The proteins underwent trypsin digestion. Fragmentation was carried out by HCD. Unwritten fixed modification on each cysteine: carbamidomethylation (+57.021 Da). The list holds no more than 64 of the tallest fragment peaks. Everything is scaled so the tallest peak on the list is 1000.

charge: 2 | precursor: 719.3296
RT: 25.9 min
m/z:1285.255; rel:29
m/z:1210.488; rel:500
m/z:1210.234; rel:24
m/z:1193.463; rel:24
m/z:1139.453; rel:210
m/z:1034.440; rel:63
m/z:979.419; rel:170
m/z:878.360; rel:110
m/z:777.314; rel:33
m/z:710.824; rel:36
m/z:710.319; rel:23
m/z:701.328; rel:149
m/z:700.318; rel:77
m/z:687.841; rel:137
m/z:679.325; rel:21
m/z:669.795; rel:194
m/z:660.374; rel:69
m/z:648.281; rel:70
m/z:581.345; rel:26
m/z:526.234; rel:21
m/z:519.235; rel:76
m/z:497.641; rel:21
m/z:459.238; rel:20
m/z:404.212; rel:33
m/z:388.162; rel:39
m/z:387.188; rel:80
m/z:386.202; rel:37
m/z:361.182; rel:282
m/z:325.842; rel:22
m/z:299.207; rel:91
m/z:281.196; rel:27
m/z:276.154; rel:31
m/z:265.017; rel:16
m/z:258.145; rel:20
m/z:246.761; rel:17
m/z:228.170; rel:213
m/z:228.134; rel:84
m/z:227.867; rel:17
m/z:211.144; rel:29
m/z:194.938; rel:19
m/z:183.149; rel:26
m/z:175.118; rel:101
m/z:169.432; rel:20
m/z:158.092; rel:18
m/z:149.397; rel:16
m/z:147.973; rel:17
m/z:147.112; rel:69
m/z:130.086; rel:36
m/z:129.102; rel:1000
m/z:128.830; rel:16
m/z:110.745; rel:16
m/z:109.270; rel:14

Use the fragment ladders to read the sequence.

The 2+ precursor ion, m/z 719.3296, has neutral mass 1436.645 Da.

y series | from C-terminus | start H2O + H+ (19.018):
y1 147.112: +128.094 = K
y2 276.154: +129.042 = E
y3 404.212: +128.058 = Q
y4 519.235: +115.023 = D
y5 648.281: +129.046 = E
y6 777.314: +129.033 = E
y8 979.419: +202.105 = a gap consistent with T + T
y9 1139.453: +160.034 = C(+57.02)
y10 1210.488: +71.035 = A
MH+ exceeds the last y ion by 227.16, corresponding to a gap (could be K + V, in either order)

The b-ion series, read from the N-terminus, with a start of 1.007 (one proton):
b2 228.170: +227.163 = a gap (could be K + V, in either order)
b3 299.207: +71.037 = A
b4 459.238: +160.031 = C(+57.02)
b? 1034.440: +575.202 = an unassigned stretch
Whole peptide (MH+, less water) minus the last b ion: 385.20 = an unassigned stretch

From these steps alone: <227.163>AC<202.105>EEDQEK.

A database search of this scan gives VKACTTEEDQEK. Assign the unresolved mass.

VK accounts for the 227.163 gap (calc. 227.163).
TT accounts for the 202.105 gap (calc. 202.095).
Whole peptide: calculated 1436.645 Da, measured 1436.645.

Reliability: very high
Peak identities: 129.10 y1-H2O, 130.09 y1-NH3, 147.11 y1, 211.14 b2-NH3, 228.17 b2, 258.15 y2-H2O, 276.15 y2, 281.20 b3-H2O, 299.21 b3, 386.20 y3-H2O, 387.19 y3-NH3, 404.21 y3, 459.24 b4, 519.24 y4, 648.28 y5, 669.80 y11^2, 710.32 precursor-H2O^2, 710.82 precursor-H2O^2 M+1, 777.31 y6, 979.42 y8, 1034.44 b9, 1139.45 y9, 1193.46 y10-NH3, 1210.49 y10